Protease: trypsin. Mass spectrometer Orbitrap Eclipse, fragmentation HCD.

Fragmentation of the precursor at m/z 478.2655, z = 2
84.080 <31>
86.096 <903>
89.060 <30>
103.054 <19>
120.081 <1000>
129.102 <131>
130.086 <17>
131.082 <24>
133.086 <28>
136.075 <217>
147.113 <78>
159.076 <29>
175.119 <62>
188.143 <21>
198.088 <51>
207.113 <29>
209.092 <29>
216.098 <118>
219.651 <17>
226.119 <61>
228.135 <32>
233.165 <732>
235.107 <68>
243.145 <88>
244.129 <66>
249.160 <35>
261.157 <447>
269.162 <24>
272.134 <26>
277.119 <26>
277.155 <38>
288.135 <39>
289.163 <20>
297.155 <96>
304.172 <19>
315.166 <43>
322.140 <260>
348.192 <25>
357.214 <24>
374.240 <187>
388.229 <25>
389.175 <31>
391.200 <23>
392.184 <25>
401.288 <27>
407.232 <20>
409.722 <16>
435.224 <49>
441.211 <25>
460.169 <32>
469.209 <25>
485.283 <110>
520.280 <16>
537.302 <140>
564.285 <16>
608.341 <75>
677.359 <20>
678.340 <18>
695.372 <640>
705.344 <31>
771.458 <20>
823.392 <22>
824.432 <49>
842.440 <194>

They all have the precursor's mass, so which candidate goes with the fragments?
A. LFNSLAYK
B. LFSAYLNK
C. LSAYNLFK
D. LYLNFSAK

Chosen: B (LFSAYLNK).

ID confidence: confident
Ion assignments:
immonium K-NH3 84.08
immonium L/I 86.10
immonium F 120.08
y1-H2O 129.10
y1-NH3 130.09
internal SA-CO 131.08
immonium Y 136.08
y1 147.11
internal SA 159.08
internal FS-CO 207.11
internal LN 228.14
a2 233.17
internal FS 235.11
y2-H2O 243.15
y2-NH3 244.13
internal YL-CO 249.16
b2 261.16
internal YL 277.16
internal SAY 322.14
b3 348.19
y3-NH3 357.21
y3 374.24
internal YLN 391.20
internal SAYL 435.22
internal FSAY 469.21
y4-NH3 520.28
y4 537.30
b5-H2O 564.29
y5 608.34
b6-H2O 677.36
y6-NH3 678.34
b6 695.37
y7-H2O 824.43
y7 842.44